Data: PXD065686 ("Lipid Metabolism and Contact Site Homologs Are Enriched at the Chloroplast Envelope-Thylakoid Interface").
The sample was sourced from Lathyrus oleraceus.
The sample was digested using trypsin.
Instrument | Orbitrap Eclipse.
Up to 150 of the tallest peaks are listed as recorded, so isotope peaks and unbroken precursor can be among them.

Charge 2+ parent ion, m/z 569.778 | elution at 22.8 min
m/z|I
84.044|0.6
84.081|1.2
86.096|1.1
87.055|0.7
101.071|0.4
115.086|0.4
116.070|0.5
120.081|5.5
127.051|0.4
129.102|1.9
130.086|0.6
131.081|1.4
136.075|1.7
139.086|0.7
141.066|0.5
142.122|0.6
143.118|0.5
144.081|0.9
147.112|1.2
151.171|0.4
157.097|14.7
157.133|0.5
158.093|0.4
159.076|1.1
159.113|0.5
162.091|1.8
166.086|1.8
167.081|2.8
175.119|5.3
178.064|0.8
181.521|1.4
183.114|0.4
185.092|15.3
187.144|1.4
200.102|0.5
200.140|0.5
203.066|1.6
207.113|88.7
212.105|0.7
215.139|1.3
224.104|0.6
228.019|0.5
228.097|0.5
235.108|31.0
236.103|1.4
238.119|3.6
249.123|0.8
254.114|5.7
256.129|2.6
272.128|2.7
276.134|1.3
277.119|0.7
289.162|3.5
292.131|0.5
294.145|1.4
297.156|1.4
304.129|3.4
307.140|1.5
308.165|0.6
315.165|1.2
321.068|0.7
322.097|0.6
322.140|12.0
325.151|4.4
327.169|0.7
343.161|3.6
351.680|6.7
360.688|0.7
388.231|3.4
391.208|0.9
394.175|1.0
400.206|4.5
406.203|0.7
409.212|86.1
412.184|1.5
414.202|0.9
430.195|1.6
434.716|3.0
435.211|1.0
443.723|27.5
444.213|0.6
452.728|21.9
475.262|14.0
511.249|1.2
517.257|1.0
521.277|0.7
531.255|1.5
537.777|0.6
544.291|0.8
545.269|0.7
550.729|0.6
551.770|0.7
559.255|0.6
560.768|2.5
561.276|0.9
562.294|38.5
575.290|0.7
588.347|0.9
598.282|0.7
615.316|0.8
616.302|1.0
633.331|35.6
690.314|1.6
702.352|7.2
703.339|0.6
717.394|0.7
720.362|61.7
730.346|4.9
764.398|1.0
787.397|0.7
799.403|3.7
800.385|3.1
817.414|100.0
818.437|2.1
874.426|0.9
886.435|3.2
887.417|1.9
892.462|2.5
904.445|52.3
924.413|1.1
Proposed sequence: SFSPSASSVNR, almost certain, 99%
Modifications: none
Molecular formula: C47H75N15O18
Monoisotopic mass: 1137.5415 Da
Explained intensity: 89%
Bond coverage: 9 of 10
Order taken from the database: S1-F2
Marked peaks:
* 175.119 = y1
* 289.162 = y2
* 388.231 = y3
* 475.262 = y4
* 562.294 = y5
* 633.331 = y6
* 720.362 = y7
* 360.688 = y7^2
* 817.414 = y8
* 409.212 = y8^2
* 904.445 = y9
* 452.728 = y9^2
* 235.108 = b2
* 322.140 = b3
* 158.093 = y1-NH3
* 545.269 = y5-NH3
* 615.316 = y6-H2O
* 616.302 = y6-NH3
* 308.165 = y6-H2O^2
* 702.352 = y7-H2O
* 703.339 = y7-NH3
* 351.680 = y7-H2O^2
* 799.403 = y8-H2O
* 800.385 = y8-NH3
* 400.206 = y8-H2O^2
* 886.435 = y9-H2O
* 887.417 = y9-NH3
* 443.723 = y9-H2O^2
* 444.213 = y9-NH3^2
* 517.257 = y10-H2O^2
* 304.129 = b3-H2O
* 559.255 = b6-H2O
* 207.113 = a2
* 294.145 = a3
* 560.768 = precursor-H2O^2
* 131.081 = int(SA-CO)
* 141.066 = int(SA-H2O)
* 157.097 = int(SP-CO)
* 159.076 = int(SA)
* 167.081 = int(SP-H2O)
* 185.092 = int(SP)
* 238.119 = int(PSA-H2O)
* 256.129 = int(PSA)
* 343.161 = int(SPSA)
* 430.195 = int(PSASS)
* 87.055 = Imm-N
* 120.081 = Imm-F